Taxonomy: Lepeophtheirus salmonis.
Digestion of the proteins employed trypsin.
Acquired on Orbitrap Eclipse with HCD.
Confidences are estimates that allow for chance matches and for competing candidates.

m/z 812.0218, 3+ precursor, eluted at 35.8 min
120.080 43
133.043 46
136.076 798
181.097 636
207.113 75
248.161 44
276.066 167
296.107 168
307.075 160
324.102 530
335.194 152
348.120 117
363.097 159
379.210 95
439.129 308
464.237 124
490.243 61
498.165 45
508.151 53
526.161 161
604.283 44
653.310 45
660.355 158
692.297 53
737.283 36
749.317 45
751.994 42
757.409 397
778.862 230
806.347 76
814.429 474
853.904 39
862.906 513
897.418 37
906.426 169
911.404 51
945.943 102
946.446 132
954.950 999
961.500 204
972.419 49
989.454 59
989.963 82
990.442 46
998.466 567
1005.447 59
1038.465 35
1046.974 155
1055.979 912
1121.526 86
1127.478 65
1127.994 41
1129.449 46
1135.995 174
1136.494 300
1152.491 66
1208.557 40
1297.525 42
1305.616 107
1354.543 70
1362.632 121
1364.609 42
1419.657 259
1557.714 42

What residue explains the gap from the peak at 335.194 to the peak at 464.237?
The separation is 129.043, consistent with glutamate (E) at residue mass 129.043.

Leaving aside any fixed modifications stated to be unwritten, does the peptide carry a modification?
Yes - carbamidomethylation on C2 and carbamidomethylation on C14.

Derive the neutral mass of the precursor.
With 1.00728 as the proton mass, (m/z − 1.00728) × 3 = 2433.044 Da.

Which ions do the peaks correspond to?
y2 = 248.161; y3 = 335.194; y4 = 464.237; y6 = 660.355; y7 = 757.409; y7++ = 379.210; y8 = 814.429; y9 = 961.500; y10 = 1121.526; y11 = 1208.557; y12 = 1305.616; y12++ = 653.310; y13 = 1362.632; y14 = 1419.657; y15++ = 778.862; y17++ = 862.906; y18++ = 906.426; y19++ = 954.950; y20++ = 998.466; y21++ = 1055.979; y22++ = 1135.995; b2 = 324.102; b3 = 439.129; b4 = 526.161; b14++ = 737.283; y17-H2O++ = 853.904; y18-H2O++ = 897.418; y19-H2O++ = 945.943; y20-H2O++ = 989.454; y21-H2O++ = 1046.974; y22-NH3++ = 1127.478; b4-H2O = 508.151; a2 = 296.107; a4 = 498.165; parent-NH3+++ = 806.347; internal C[Carbamidomethyl]D = 276.066; internal C[Carbamidomethyl]DS = 363.097; internal PSPAH = 490.243; Imm-F = 120.080; Imm-C(cam) = 133.043; Imm-Y = 136.076; y19-H2O++ isotope = 946.446; y20-H2O++ isotope = 989.963; y22++ isotope = 1136.494

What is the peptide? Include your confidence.
YC[Carbamidomethyl]DSPSPAHGGPSC[Carbamidomethyl]FGPPVESTK
Certainty: secure

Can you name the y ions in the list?
y2, y3, y4, y6, y7, y8, y9, y10, y11, y12, y13, y14, y15, y17, y18, y19, y20, y21 and y22.

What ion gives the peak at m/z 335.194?
m/z 335.194 is y3: the last 3 residues (STK), charge 1+.

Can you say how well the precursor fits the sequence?
Calculation gives m/z 812.0195, hence an error of +2.9 ppm.